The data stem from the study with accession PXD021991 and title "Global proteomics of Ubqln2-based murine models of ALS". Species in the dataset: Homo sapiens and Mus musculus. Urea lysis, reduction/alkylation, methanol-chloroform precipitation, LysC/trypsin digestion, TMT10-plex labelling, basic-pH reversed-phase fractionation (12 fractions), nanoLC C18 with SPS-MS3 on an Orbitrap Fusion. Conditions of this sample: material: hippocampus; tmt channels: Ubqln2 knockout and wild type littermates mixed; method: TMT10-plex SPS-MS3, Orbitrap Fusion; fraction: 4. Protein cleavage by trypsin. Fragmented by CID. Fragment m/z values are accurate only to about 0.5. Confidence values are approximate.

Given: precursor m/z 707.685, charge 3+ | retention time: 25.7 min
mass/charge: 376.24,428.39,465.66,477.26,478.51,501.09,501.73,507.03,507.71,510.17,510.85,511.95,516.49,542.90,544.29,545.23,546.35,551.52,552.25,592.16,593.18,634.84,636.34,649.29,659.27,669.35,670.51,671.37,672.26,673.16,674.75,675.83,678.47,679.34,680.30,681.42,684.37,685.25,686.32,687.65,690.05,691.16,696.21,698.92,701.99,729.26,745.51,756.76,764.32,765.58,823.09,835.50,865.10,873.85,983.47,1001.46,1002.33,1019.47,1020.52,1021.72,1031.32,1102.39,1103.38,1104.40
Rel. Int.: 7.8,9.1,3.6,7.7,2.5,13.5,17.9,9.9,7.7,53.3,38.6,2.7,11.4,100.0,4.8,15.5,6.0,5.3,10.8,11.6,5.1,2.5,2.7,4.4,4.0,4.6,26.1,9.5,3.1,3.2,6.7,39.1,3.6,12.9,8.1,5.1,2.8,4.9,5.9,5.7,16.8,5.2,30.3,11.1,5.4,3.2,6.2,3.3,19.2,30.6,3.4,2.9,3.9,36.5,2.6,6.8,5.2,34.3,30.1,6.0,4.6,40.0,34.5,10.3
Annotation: 376.24: y1+; 477.26: y2+; 592.16: y3+; 649.29: y4+; 764.32: y5+; 835.50: y6+; 1019.47: y8+; 510.17: y8++; 1031.32: b8+; 516.49: b8++; 1102.39: b9+; 552.25: b9++; 679.34: b12++; 765.58: b14++; 873.85: b16++; 542.90: b9-H2O++; 670.51: b12-H2O++; 501.73: y8-NH3++ or y8-H2O++; 593.18: y3+ M+1; 1103.38: b9+ M+1
Assignment: [+229.1629]-QEAGEEGTAPSAN[+0.9840]GDTK[+229.1629] [very high]
PTMs: a TMT 6/10/11-plex tag on the N-terminus, deamidation on N13 and a TMT 6/10/11-plex tag on K17
Molecular formula: C81[13C]8H143N21[15N]2O36
Calculated mass: 2120.0275 Da
Cleavages seen: 8 of 16
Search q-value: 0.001
Observed mass: 2120.033 Da
Order not fixed by the main ion series: Q1-T8, P10-S11